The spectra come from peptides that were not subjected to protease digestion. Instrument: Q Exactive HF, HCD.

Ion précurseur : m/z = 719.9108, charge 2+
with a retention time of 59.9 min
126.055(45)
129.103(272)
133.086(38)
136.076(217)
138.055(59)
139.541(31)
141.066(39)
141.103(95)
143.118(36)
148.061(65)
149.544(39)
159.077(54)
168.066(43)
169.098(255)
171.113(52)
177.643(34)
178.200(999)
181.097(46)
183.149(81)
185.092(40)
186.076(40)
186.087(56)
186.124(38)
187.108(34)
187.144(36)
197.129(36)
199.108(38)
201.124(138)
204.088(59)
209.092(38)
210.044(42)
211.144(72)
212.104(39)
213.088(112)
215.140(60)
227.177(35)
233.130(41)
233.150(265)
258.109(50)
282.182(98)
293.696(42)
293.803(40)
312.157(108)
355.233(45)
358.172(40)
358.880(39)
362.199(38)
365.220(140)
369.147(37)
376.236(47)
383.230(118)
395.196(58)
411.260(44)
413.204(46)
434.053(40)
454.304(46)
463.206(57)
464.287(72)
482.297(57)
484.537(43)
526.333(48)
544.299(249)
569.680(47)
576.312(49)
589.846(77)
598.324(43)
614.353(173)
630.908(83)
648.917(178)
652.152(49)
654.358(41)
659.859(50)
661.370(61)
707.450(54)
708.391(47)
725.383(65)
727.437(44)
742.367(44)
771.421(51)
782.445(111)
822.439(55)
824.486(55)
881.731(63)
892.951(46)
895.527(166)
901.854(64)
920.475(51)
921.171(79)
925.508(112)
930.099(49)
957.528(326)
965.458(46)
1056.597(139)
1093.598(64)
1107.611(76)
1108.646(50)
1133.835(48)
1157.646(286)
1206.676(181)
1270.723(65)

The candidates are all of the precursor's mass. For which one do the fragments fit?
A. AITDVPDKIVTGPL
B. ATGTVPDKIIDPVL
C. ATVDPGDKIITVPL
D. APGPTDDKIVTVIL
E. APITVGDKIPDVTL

E

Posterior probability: 0.99
Marked peaks:
y(2): 233.15
y(5): 544.30
y(9): 957.53
y(10): 1056.60
y(11): 1157.65
y(12): 1270.72
b(2): 169.10
b(3): 282.18
b(4): 383.23
b(5): 482.30
b(8): 782.45
b(9): 895.53
b(11): 1107.61
b(12): 1206.68
y(2)-H2O: 215.14
b(4)-H2O: 365.22
b(5)-H2O: 464.29
a(2): 141.10
a(4): 355.23
a(5): 454.30
internal-PDV: 312.16
internal-PITV: 411.26
internal-PDVT: 413.20